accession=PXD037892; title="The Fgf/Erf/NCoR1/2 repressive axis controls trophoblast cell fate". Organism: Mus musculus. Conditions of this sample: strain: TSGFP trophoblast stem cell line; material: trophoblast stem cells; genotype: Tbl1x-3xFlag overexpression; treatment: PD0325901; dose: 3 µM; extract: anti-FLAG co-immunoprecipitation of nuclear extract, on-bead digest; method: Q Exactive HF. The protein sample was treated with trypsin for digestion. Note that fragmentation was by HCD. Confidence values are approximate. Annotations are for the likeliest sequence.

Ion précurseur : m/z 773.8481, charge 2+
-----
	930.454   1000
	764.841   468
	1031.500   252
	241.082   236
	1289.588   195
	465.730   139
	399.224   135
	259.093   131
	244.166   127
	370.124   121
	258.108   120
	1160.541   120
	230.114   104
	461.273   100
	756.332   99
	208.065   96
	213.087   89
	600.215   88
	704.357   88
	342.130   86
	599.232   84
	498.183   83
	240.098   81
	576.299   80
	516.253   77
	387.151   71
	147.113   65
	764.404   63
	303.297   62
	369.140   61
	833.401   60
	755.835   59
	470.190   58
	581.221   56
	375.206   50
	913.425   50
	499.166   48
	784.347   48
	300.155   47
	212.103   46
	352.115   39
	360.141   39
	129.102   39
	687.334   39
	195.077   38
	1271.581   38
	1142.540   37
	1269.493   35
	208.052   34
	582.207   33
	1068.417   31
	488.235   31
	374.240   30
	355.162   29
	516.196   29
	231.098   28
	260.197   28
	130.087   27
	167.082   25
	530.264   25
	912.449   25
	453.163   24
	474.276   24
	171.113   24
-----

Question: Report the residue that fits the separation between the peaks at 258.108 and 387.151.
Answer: Measured gap 129.043 versus residue mass 129.043: a match to glutamate (E).

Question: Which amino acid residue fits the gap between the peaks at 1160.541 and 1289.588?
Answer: With a residue mass of 129.043, glutamate (E) matches the gap of 129.047.

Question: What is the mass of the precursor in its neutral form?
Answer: By the relation M = (m/z − 1.00728) × 2, M is 1545.682 Da.

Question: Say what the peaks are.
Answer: 147.113 [y1]; 260.197 [y2]; 374.240 [y3]; 461.273 [y4]; 576.299 [y5]; 704.357 [y6]; 833.401 [y7]; 930.454 [y8]; 465.730 [y8(2+)]; 1031.500 [y9]; 516.253 [y9(2+)]; 1160.541 [y10]; 1289.588 [y11]; 258.108 [b2]; 387.151 [b3]; 516.196 [b4]; 129.102 [y1-18]; 130.087 [y1-17]; 687.334 [y6-17]; 912.449 [y8-18]; 913.425 [y8-17]; 1142.540 [y10-18]; 1271.581 [y11-18]; 240.098 [b2-18]; 241.082 [b2-17]; 369.140 [b3-18]; 370.124 [b3-17]; 498.183 [b4-18]; 499.166 [b4-17]; 599.232 [b5-18]; 600.215 [b5-17]; 1068.417 [b9-18]; 1269.493 [b11-18]; 230.114 [a2]; 764.841 [precursor-18(2+)]; 213.087 [internal ET-18]; 231.098 [internal ET]; 259.093 [internal EE]; 342.130 [internal EET-18]; 355.162 [internal PEQ]; 360.141 [internal EET]; 470.190 [internal PEQD]

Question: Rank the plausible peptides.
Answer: QEEETPEQDSNLK
Confidence: 99%
Next best: none found

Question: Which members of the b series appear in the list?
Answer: b2, b3 and b4.

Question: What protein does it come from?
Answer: MKIAA3013 protein (Scaf11, Q6ZPE9), residues 1217 to 1229.

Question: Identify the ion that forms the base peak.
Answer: The peak at m/z 930.454 belongs to y8, i.e. the last 8 residues (PEQDSNLK), charge 1+.